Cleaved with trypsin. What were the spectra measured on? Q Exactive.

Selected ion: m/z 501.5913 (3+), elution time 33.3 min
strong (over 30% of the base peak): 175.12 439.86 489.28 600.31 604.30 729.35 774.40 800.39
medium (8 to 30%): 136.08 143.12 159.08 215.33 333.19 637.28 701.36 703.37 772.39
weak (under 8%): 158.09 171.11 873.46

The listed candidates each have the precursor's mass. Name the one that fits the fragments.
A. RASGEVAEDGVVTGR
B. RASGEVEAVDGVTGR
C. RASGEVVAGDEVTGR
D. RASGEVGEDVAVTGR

B, peptide RASGEVEAVDGVTGR. b and y ions matched in the spectrum: 6 for A, 9 for B, 4 for C and 4 for D.

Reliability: very high
Fragment annotation: 175.12 y(1)+, 333.19 y(3)+, 489.28 y(5)+, 604.30 y(6)+, 703.37 y(7)+, 158.09 b(3)++, 600.31 b(6)+, 729.35 b(7)+, 800.39 b(8)+, 701.36 a(7)+, 772.39 a(8)+, 143.12 int AV-CO, 159.08 int AS, 171.11 int AV